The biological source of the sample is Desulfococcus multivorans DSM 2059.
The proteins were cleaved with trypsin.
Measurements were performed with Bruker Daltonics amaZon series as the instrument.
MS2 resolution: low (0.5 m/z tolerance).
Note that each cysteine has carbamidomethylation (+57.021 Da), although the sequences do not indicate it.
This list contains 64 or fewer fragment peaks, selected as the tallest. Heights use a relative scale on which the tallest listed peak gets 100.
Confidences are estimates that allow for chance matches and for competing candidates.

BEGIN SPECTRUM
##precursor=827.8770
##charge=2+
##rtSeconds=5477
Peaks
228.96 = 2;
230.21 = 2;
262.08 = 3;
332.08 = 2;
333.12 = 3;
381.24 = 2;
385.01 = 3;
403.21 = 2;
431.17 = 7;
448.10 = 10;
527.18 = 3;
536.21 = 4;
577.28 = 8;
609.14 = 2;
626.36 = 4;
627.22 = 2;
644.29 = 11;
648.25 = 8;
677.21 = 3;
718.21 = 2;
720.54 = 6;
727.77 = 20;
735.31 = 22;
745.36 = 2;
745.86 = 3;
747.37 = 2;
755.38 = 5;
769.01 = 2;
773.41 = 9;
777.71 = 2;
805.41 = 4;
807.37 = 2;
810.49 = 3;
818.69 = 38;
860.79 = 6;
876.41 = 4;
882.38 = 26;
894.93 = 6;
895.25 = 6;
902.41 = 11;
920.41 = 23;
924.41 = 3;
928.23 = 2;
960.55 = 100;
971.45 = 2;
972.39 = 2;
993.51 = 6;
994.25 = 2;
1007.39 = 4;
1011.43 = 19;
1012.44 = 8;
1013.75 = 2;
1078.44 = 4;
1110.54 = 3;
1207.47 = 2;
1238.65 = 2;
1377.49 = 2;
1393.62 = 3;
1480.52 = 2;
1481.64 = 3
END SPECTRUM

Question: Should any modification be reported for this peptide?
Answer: No.

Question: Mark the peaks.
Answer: 262.08 y2, 333.12 y3, 431.17 y4-17, 448.10 y4, 527.18 b5-18, 577.28 y5, 626.36 b6-18, 644.29 b6, 648.25 y6, 677.21 y12^2+, 718.21 y7-17, 727.77 y13^2+, 735.31 y7, 745.36 a7, 755.38 b7-18, 773.41 b7, 818.69 precursor-18^2+, 882.38 y8, 902.41 b8-18, 920.41 b8, 993.51 y9-18, 1007.39 b9, 1011.43 y9, 1012.44 y9 M+1, 1078.44 b10, 1110.54 y10, 1207.47 b11, 1238.65 y11, 1393.62 b13, 1480.52 b14, 1481.64 b14 M+1

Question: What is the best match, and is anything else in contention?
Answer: SLTDQVEFSAEDASR
Confidence: 0.99

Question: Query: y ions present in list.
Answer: y2, y3, y4, y5, y6, y7, y8, y9, y10, y11, y12 and y13.

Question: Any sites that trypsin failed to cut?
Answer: No.